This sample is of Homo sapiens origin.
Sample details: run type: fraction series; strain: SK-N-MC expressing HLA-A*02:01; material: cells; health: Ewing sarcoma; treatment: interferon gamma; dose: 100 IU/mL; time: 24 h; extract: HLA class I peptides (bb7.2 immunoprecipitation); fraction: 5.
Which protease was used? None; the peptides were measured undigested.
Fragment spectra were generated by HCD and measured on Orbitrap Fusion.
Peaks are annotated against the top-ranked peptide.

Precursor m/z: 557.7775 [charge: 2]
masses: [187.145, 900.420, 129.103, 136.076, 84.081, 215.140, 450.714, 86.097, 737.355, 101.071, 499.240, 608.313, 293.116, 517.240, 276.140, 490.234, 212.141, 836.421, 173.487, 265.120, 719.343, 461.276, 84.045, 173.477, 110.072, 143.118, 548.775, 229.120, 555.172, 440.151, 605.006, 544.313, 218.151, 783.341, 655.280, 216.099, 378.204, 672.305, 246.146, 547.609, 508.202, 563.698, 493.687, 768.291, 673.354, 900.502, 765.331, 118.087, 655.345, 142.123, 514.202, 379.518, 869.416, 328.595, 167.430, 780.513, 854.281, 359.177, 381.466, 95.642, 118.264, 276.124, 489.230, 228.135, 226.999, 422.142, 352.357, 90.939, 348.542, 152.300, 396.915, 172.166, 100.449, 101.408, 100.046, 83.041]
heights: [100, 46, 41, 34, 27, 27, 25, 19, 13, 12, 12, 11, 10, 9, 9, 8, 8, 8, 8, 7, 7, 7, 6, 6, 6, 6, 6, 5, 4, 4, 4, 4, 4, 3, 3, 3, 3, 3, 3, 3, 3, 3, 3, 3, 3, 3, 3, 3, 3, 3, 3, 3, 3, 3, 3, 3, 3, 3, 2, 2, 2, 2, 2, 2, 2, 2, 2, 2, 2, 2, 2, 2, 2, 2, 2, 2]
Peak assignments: 118.087: y1 | 246.146: y2 | 461.276: y4 | 608.313: y5 | 737.355: y6 | 900.420: y7 | 450.714: y7^2+ | 215.140: b2 | 378.204: b3 | 869.416: b7 | 499.240: b8^2+ | 228.135: y2-H2O | 229.120: y2-NH3 | 544.313: y5-CH4SO | 673.354: y6-CH4SO | 719.343: y6-H2O | 836.421: y7-CH4SO | 490.234: b8-H2O^2+ | 187.145: a2 | 548.775: precursor-H2O^2+ | 216.099: int SQ | 265.120: int YE-CO | 276.140: int M[+15.9949]K | 293.116: int YE | 422.142: int YEM[+15.9949]-H2O | 440.151: int YEM[+15.9949] | 84.045: imm(E-H2O) | 84.081: imm(K-NH3) | 86.097: imm(L/I) | 101.071: imm(Q) | 136.076: imm(Y)
Suggested sequence: TLYEM[+15.9949]KSQV
Estimated probability: 0.99
Mods: oxidation on M5
Chemical formula: C48H79N11O17S
Calculated mass: 1113.5376 Da
Error: +2.5 ppm
Share of listed intensity explained: 70%
Backbone bonds with an ion: 6 of 8
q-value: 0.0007
Protein: Tetratricopeptide repeat protein 33 (TTC33, Q6PID6)
Location: 94-102
Species: Homo sapiens